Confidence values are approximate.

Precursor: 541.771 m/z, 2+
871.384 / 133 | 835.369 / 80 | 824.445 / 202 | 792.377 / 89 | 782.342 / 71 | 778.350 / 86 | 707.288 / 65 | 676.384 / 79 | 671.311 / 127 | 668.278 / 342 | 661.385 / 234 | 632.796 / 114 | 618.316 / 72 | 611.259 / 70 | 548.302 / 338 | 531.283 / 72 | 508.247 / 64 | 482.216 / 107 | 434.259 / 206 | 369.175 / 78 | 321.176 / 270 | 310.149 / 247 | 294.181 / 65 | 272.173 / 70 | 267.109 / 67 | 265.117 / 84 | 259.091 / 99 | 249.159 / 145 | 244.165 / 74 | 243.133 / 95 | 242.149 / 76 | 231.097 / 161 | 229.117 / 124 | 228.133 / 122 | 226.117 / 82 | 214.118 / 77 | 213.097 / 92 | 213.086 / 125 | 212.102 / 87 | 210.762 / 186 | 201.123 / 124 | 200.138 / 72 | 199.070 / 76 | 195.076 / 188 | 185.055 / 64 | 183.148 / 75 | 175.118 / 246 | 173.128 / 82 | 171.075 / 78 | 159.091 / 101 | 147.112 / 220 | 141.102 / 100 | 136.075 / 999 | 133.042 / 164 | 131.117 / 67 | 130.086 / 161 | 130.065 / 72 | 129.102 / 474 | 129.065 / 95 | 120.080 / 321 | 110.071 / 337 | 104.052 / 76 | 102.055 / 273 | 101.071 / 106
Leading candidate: EEYLNLSSK (prob. 0.99)
PTMs: none
Formula: C47H75N11O18
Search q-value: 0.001
Neutral mass: 1081.527 Da
Order taken from the database: none
Fragment ions:
  136.075 imm Y
  129.102 y1-H2O
  548.302 y5
  102.055 a1
  321.176 y3
  661.385 y6
  147.112 y1
  434.259 y4
  824.445 y7
  130.086 y1-NH3
  231.097 a2
  259.091 b2

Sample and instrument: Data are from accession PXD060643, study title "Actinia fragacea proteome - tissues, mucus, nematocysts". The specimen is from Actinia fragacea. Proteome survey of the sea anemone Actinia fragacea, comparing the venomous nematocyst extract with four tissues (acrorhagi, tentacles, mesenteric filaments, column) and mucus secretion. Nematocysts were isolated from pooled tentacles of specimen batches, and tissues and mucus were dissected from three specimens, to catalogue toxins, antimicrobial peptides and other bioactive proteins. Sample conditions: extract: SDT buffer protein extract, trypsin digest. Enzyme: trypsin. The measurements were made on Q Exactive HF.